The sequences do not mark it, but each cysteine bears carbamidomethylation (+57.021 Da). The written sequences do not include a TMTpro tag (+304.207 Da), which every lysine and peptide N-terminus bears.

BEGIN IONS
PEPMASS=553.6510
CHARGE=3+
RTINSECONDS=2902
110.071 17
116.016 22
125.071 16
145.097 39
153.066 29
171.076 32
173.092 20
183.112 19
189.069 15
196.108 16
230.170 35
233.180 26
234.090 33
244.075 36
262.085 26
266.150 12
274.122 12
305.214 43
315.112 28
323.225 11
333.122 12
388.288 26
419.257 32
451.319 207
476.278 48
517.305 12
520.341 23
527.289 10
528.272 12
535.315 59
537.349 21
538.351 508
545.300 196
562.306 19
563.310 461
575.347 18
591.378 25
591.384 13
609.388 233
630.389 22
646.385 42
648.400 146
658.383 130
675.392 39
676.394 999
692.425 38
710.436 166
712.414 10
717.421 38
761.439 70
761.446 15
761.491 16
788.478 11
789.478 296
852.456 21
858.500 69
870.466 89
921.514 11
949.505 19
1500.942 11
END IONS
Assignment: NGSLICTASK (very high, 99%)
Modified residues: only the fixed ones; Monoisotopic mass: 1657.9318 Da; Error: -0.4 ppm; Explained intensity: 85%; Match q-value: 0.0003; Taxon: Rattus norvegicus
Assignments: 145.097 internal TA-CO; 173.092 internal TA; 234.090 internal CT-CO; 244.075 internal CT-H2O; 262.085 internal CT; 274.122 internal IC; 305.214 whole tag; 315.112 internal CTA-H2O; 333.122 internal CTA; 419.257 b1; 451.319 y1; 476.278 b2; 520.341 y2-H2O; 535.315 a3; 538.351 y2; 545.300 b3-H2O; 563.310 b3; 591.378 y3-H2O; 609.388 y3; 648.400 a4; 658.383 b4-H2O; 676.394 b4; 692.425 y4-H2O; 710.436 y4; 789.478 b5; 852.456 y5-H2O; 870.466 y5; 921.514 a6; 949.505 b6

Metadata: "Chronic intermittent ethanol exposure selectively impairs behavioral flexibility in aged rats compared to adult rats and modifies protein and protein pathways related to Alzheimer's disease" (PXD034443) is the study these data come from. Sampled organism(s): Rattus norvegicus. Conditions of this sample: material: hippocampus; time: aged (70 weeks old at start); tmt mix: ethanol gavage and water gavage rats; fraction: 10. Protease: trypsin. Mass spectrometer: Q Exactive HF.